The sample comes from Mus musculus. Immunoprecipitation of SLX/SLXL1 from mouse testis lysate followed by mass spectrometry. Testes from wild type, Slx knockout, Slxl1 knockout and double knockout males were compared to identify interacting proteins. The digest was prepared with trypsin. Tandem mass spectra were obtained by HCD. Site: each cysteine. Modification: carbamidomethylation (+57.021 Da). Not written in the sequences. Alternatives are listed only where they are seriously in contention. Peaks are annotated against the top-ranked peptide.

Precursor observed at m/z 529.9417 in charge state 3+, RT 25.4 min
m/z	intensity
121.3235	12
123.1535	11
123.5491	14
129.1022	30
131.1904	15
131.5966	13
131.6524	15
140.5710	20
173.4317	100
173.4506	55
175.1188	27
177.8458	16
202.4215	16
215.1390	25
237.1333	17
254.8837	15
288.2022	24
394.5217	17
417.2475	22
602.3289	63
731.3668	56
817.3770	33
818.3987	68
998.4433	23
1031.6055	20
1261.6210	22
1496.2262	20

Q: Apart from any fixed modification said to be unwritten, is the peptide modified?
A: None to report.

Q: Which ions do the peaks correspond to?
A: y1 +R 175.1188, y2 +L 288.2022, y3 +E 417.2475, y5 +AN 602.3289, y6 +E 731.3668, y7 +S 818.3987, b2(2+) +KK 129.1022

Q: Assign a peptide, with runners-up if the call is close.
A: KKEQQQSEANELR
P(correct): 99%